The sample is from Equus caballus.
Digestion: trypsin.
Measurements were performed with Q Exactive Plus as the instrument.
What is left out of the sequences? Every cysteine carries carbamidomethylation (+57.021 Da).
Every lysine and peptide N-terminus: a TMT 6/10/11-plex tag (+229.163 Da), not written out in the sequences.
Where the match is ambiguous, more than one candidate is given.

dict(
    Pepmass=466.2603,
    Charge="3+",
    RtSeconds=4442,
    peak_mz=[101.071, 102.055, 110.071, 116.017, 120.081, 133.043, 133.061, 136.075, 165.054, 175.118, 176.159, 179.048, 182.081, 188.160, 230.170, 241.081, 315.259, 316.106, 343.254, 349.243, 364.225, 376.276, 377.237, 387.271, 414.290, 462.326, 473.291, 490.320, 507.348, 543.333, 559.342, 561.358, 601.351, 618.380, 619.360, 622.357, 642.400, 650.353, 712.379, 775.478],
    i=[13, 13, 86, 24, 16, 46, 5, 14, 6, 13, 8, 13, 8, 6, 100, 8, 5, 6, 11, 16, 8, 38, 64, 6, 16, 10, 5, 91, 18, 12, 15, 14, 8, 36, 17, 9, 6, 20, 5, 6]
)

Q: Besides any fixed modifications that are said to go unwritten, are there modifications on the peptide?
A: None to report.

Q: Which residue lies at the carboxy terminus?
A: That is lysine (K).

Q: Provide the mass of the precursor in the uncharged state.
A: Evaluating 3 × (m/z − 1.00728) gives 1395.759 Da.

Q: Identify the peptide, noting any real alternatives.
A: FLCQENK
P(correct): 95%

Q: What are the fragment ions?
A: 101.071 Imm-Q; 102.055 Imm-E; 120.081 Imm-F; 133.043 Imm-C(cam); 230.170 intact tag; 349.243 a1; 376.276 y1; 377.237 b1; 462.326 a2; 473.291 y2-NH3; 490.320 b2; 601.351 y3-H2O; 619.360 y3; 622.357 a3; 650.353 b3

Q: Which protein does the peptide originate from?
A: Polymeric immunoglobulin receptor (PIGR, A0A9L0T780), residues 370 to 376.

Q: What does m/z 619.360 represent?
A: Ion y3 is the peak at m/z 619.360: the last 3 residues (ENK), charge 1+.

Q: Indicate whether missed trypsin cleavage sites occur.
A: None present.